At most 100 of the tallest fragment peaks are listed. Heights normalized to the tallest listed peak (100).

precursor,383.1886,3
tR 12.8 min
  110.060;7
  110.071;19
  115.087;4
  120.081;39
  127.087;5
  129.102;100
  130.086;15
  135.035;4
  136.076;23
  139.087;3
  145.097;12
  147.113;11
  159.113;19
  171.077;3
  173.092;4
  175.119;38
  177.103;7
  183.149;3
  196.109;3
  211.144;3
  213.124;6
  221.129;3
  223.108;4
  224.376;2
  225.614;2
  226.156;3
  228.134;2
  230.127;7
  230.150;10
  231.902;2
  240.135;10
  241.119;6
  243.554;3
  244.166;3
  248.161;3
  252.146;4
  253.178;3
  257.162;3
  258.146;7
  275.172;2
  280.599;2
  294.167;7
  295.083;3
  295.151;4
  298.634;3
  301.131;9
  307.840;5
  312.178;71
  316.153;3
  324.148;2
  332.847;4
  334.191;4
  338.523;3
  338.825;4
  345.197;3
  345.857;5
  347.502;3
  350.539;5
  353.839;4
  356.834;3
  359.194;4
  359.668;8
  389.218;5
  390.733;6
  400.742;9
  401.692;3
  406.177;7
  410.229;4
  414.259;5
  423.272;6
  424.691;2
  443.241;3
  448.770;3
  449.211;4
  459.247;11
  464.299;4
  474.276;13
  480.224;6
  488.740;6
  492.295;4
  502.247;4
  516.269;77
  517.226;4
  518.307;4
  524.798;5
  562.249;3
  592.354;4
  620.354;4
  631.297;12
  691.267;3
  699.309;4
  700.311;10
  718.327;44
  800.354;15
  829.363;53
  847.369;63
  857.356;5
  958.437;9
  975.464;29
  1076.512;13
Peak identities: 175.119 [y1 +R], 312.178 [y2 +H], 459.247 [y3 +F], 230.127 [y3^2], 516.269 [y4 +G], 631.297 [y5 +D], 316.153 [y5^2], 718.327 [y6 +S], 359.668 [y6^2], 847.369 [y7 +E], 975.464 [y8 +K], 1076.512 [y9 +T], 173.092 [b2 +AT], 294.167 [y2-H2O], 295.151 [y2-NH3], 700.311 [y6-H2O], 829.363 [y7-H2O], 958.437 [y8-NH3], 145.097 [a2], 230.150 [int. TK], 240.135 [int. KE-H2O], 258.146 [int. KE], 359.194 [int. TKE], 110.071 [immonium H], 120.081 [immonium F]
Ranked matches: {"ATKESDGFHR": 0.99}
Modifications: none
Calculated monoisotopic mass: 1146.5418 Da
Mass error: +1.9 ppm
Matched intensity: 55%
Backbone bonds with an ion: 9 of 9
From protein: Procollagen-lysine,2-oxoglutarate 5-dioxygenase 2 (PLOD2, O00469)
Residues: 45-54
Precursor neutral mass: 1146.544 Da

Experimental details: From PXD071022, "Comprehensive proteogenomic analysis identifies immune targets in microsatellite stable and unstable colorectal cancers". organism=Homo sapiens. Sample details: material: primary tumor tissue (colon); clinical group: colorectal adenocarcinoma; extract: HLA class I peptides (W6/32 immunoprecipitation). Was there a digestion step? No, the peptides were measured without protease treatment. The instrument in this experiment was Orbitrap Ascend.